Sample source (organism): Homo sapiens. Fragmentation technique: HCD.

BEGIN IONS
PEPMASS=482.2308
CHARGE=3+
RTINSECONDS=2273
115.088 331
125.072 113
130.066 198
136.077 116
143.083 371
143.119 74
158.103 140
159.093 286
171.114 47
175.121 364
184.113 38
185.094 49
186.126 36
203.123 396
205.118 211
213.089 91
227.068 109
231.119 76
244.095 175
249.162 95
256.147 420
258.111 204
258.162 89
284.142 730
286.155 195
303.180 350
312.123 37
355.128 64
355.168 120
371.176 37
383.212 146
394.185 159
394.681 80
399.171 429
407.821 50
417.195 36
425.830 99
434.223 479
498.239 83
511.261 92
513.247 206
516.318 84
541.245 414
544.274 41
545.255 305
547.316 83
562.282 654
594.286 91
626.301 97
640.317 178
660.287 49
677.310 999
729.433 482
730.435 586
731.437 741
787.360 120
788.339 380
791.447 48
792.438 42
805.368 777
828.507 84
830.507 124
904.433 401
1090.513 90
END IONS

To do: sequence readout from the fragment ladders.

The 3+ precursor ion, m/z 482.2308, has neutral mass 1443.671 Da.

Stepping through the y ions from the C-terminus, beginning from water plus a proton (19.018):
y1 175.121: +156.103 = R
y2 303.180: +128.059 = Q
y3 434.223: +131.043 = M
y4 562.282: +128.059 = Q
y5 677.310: +115.028 = D
y6 805.368: +128.058 = Q
y7 904.433: +99.065 = V
y8 1090.513: +186.080 = W
What is left from the last y ion to MH+: 354.16 = a gap that this step does not resolve

From a start of one proton (1.007), the b ions read from the N-terminal end:
b2 143.083: +142.076 = a mass that would fit A + A
b3 258.111: +115.028 = D
b4 355.168: +97.057 = P
b5 541.245: +186.077 = W
b6 640.317: +99.072 = V

Result: <gap 142.076>DPWVQDQMQR, incomplete where a mass is shown.

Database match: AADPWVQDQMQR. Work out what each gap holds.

Gap 142.076 -> AA (142.074)
Peptide mass: 1443.656 Da (calculated).

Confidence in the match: 0.99
Fragment matches:
y1 +R 175.121
y2 +Q 303.180
y3 +M 434.223
y4 +Q 562.282
y5 +D 677.310
y6 +Q 805.368
y7 +V 904.433
y8 +W 1090.513
y9(2+) +P 594.286
b2 +AA 143.083
b3 +D 258.111
b4 +P 355.168
b5 +W 541.245
b6 +V 640.317
y2-17 286.155
y3-17 417.195
y4-18 544.274
y4-17 545.255
y5-17 660.287
y6-18 787.360
y6-17 788.339
y6-18(2+) 394.185
b2-18 125.072
a2 115.088
a5 513.247
internal-DP-28 185.094
internal-DP 213.089
internal-QD 244.095
internal-PW-28 256.147
internal-PW 284.142
internal-PWV 383.212
internal-DPW 399.171
internal-DPWV 498.239
internal-PWVQD 626.301
Imm-W 159.093